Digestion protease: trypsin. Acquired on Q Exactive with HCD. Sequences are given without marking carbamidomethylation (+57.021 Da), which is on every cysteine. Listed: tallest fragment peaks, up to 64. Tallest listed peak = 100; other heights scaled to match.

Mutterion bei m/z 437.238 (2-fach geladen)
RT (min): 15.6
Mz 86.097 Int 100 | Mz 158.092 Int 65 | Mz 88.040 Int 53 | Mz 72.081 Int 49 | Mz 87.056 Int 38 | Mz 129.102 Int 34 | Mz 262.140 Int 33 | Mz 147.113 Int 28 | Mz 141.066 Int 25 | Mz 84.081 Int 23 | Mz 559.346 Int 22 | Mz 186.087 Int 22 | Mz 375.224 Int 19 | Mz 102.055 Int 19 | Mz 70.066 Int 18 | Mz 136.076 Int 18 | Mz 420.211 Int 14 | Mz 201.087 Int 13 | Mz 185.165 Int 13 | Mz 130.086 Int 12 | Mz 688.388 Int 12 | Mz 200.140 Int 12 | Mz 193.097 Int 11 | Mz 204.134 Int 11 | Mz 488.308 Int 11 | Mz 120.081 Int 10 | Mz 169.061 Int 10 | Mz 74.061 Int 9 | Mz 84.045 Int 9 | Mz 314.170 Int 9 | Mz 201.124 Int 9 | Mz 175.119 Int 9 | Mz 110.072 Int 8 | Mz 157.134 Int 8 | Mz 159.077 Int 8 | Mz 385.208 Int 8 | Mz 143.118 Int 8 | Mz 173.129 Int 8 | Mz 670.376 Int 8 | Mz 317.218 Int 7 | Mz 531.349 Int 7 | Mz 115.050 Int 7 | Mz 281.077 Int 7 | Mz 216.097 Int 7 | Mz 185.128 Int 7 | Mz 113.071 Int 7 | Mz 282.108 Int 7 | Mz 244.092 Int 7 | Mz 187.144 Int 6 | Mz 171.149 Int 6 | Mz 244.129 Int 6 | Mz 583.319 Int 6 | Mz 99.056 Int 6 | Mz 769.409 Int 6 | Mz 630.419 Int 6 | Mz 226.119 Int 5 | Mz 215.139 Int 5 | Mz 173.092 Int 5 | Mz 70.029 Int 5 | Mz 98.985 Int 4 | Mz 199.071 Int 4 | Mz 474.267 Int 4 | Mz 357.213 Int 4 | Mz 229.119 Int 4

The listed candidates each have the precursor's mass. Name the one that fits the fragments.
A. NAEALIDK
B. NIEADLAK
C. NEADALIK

Result: A, NAEALIDK. For the b and y ions, the match counts are 7 for A, 1 for B and 3 for C.

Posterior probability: 0.99
Identified fragments: y1 (147.113) | y2 (262.140) | y3 (375.224) | y4 (488.308) | y5 (559.346) | y6 (688.388) | b2 (186.087) | y1-18 (129.102) | y1-17 (130.086) | y2-18 (244.129) | y3-18 (357.213) | y6-18 (670.376) | b2-17 (169.061) | a1 (87.056) | a2 (158.092) | int(AL-28) (157.134) | int(AE-28) (173.092) | int(AL) (185.128) | int(AE) (201.087) | int(ID-28) (201.124) | int(ID) (229.119) | int(EAL) (314.170) | int(AEAL) (385.208) | E-18 immonium (84.045) | K-17 immonium (84.081) | L/I immonium (86.097) | D immonium (88.040) | E immonium (102.055)